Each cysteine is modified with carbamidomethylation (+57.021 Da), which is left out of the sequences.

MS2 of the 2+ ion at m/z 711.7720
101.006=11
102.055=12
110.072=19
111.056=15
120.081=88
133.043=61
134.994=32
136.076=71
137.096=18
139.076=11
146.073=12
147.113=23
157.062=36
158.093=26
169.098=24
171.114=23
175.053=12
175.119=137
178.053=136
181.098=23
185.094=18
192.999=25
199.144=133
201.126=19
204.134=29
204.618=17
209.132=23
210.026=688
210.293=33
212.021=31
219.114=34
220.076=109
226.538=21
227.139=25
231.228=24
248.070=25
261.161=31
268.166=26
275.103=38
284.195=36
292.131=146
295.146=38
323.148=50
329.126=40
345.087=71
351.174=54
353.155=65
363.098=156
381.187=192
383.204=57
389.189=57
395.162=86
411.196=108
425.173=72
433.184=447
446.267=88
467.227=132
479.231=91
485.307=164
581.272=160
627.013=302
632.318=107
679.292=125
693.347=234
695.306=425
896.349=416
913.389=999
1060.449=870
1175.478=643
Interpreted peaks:
175.12 → y1 +R
467.23 → y3 +YE
581.27 → y4 +N
695.31 → y5 +N
913.39 → y6 +W[Dioxidation]
1060.45 → y7 +F
1175.48 → y8 +D
248.07 → b2 +CS
363.10 → b3 +D
158.09 → y1-NH3
896.35 → y6-NH3
345.09 → b3-H2O
133.04 → a1
220.08 → a2
102.06 → immonium E
120.08 → immonium F
136.08 → immonium Y
Potential peptides:
1. CSDFW[Dioxidation]NNYER - probable
PTMs: dioxidation on W5; Mass error: -0.8 ppm; Matched intensity: 51%; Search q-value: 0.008; Protein match: Glycoside hydrolase (CHLRE_03g171050v5, A0A2K3DX29); Protein positions: 69-78; Observed mass: 1421.529 Da

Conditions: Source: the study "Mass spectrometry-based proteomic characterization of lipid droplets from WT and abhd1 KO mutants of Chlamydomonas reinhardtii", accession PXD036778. The sample was taken from Chlamydomonas reinhardtii. Lipid droplets isolated by sucrose gradient flotation from French-press lysed N-starved cells, detergent and salt washed, trypsin digested, nanoLC-MS/MS on Q Exactive HF, label-free. The sample: material: isolated lipid droplets; treatment: nitrogen starvation; genotype: abhd1-2 knockout. The proteins underwent trypsin digestion. Mass spectrometer used: Q Exactive HF.